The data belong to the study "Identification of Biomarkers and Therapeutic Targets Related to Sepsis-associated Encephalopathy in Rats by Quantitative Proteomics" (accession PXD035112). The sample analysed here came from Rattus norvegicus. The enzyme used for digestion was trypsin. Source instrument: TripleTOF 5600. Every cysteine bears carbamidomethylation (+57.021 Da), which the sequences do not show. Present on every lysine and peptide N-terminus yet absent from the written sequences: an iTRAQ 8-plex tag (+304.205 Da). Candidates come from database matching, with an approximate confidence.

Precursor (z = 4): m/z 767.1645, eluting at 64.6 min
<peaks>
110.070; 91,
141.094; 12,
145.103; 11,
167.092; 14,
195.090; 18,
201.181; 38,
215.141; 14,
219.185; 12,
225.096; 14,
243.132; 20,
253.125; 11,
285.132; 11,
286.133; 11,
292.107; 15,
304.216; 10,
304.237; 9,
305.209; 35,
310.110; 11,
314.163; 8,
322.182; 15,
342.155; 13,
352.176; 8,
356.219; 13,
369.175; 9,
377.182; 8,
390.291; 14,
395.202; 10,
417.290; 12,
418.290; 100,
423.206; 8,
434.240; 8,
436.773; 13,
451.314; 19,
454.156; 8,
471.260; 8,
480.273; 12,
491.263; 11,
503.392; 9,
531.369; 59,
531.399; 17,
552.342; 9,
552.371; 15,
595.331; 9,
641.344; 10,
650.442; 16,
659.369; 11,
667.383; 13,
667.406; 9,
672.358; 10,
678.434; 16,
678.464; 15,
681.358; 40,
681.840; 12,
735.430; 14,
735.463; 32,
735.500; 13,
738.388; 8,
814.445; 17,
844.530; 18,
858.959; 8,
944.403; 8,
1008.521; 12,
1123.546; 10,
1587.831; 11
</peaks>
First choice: LLFGHSTEGDILELIDGHFDTK
Confidence: 0.90
Labelled peaks: y1 +K at 451.314; y2 +T at 552.371; y3 +D at 667.383; b1 +L at 418.290; b4 +LFG at 735.463; b5^2 +H at 436.773; b8^2 +STE at 595.331; b10^2 +GD at 681.358; b13^2 +ILE at 858.959; b10-18^2 at 672.358; a2 at 503.392; a3 at 650.442; internal FGH at 342.155; internal ILE at 356.219; immonium H at 110.070